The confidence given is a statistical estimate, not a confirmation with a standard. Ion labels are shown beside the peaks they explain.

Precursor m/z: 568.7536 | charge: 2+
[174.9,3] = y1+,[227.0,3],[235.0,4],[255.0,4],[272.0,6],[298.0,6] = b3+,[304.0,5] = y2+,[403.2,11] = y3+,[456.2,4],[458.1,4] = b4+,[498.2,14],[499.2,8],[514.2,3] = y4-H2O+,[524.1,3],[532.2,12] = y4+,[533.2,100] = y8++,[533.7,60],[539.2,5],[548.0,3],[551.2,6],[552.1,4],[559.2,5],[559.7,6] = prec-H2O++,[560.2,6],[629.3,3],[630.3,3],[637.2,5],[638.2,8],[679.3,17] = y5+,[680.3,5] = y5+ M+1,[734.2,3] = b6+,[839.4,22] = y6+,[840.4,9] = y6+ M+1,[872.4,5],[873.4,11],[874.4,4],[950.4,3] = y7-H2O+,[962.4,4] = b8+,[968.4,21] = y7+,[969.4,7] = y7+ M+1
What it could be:
- APEC(+57.02)FEVER 0.99
Elemental formula: C48H73N13O17S
Share of listed intensity explained: 58%
Order not fixed by the main ion series: none

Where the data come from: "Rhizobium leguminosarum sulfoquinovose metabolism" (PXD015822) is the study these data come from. The biological source of the sample is Rhizobium cf. leguminosarum. Recorded for this sample: material: whole cell lysate; treatment: sulfoquinovose. The peptides result from digestion with trypsin. Spectra from LTQ Orbitrap Elite, fragmentation method CID. The fragment scans are low resolution (about ±0.5 m/z).